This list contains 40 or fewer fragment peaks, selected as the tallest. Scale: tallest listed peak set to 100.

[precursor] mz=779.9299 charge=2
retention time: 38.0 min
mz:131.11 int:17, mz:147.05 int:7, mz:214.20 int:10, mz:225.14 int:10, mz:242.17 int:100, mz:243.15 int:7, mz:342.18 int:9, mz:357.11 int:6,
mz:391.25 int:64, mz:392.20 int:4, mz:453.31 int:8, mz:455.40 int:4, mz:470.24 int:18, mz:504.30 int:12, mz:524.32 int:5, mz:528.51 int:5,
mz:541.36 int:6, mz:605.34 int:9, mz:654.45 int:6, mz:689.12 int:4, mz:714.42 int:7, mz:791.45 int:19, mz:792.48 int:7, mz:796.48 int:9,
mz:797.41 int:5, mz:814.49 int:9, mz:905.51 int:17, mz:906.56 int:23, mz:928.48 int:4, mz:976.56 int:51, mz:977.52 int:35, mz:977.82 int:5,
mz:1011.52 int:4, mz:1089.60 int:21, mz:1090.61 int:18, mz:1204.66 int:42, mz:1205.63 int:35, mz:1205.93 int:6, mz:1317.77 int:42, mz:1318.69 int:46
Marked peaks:
ion	m/z
y1	147.05
a2	214.20
b2-NH3	225.14
b2	242.17
y3	391.25
y3 isotope	392.20
b4	470.24
y4	504.30
y5	605.34
b6	654.45
y13-H2O²⁺	714.42
y7	791.45
y7 isotope	792.48
y8	905.51
y9	976.56
y9 isotope	977.52
y10	1089.60
y10 isotope	1090.61
y11	1204.66
y11 isotope	1205.63
y12	1317.77
Putative peptide: LQIDIANGETLPFK
Probability: 0.99
Chemical formula: C71H115N17O22 | Monoisotopic mass: 1557.8403 Da | Cleavages seen: 10 of 13 | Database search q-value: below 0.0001 | Source protein: Carbamoyl-phosphate synthase L chain ATP-binding (Nmar_0273, A9A341) | Location: 311-324 | Observed mass: 1557.845 Da

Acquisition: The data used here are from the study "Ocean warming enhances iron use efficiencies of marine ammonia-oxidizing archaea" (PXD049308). The biological source of the sample is Nitrosopumilus maritimus SCM1. The study asks how growth temperature and iron availability interact to shape iron requirements and iron use efficiency in the marine ammonia-oxidizing archaeon Nitrosopumilus maritimus SCM1. Cultures were grown at 23, 27 and 32 °C under low-iron (250 nM) and high-iron (1.25 µM) conditions, and whole-cell proteomes were compared. Conditions of this sample: strain: SCM1; material: whole cells; medium: trace metal clean medium with 1 mM ammonia. Protein digestion was performed with trypsin. Instrument used: Orbitrap Fusion. Fragment m/z values are accurate only to about 0.5.